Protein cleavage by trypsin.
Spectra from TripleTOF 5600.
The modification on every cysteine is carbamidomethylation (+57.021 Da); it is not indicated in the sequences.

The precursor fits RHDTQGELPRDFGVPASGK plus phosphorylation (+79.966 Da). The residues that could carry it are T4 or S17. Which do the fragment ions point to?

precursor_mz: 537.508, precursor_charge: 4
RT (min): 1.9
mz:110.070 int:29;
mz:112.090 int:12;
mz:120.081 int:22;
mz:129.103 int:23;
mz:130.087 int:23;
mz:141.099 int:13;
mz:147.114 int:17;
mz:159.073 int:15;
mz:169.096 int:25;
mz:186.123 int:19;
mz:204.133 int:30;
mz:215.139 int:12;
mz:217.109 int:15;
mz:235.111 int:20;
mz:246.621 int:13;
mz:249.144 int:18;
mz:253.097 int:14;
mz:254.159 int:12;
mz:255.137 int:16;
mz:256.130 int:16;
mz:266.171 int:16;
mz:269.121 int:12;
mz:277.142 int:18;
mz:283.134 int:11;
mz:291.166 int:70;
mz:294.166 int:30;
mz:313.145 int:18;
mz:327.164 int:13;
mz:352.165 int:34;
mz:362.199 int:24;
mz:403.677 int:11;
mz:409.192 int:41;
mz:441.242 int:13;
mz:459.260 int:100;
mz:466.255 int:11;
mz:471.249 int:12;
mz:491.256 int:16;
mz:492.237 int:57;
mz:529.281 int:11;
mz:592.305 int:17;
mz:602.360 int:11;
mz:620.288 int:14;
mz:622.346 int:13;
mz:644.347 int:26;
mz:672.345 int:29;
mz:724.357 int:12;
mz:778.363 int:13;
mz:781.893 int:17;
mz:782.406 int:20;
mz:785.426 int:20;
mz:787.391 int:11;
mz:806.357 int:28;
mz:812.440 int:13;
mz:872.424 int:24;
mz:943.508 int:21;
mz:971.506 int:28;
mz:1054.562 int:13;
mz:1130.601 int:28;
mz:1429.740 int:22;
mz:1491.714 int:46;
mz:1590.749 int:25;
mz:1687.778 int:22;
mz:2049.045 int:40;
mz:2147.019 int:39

Assigned site T4: RHDT(ph)QGELPRDFGVPASGK. Putting the modification on T4 matches y3 at 291.166, y5 at 459.260 and y11 at 1130.601; putting it on S17 does not.

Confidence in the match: 0.99
Assigned peaks: 110.070 immonium H, 120.081 immonium F, 129.103 y1-H2O, 130.087 y1-NH3, 147.114 y1, 169.096 PA internal, 186.123 y2-H2O, 204.133 y2, 246.621 b4-H3PO4(2+), 254.159 PR internal, 256.130 PAS internal, 266.171 a2, 277.142 b2-NH3, 291.166 y3, 294.166 b2, 362.199 y4, 403.677 b7-H3PO4(2+), 409.192 b3, 441.242 y5-H2O, 459.260 y5, 492.237 b4-H3PO4, 620.288 b5-H3PO4, 622.346 y12(2+), 672.345 PRDFGV internal, 806.357 b7-H3PO4, 1130.601 y11, 1429.740 y14, 1491.714 b13-H3PO4, 1590.749 b14-H3PO4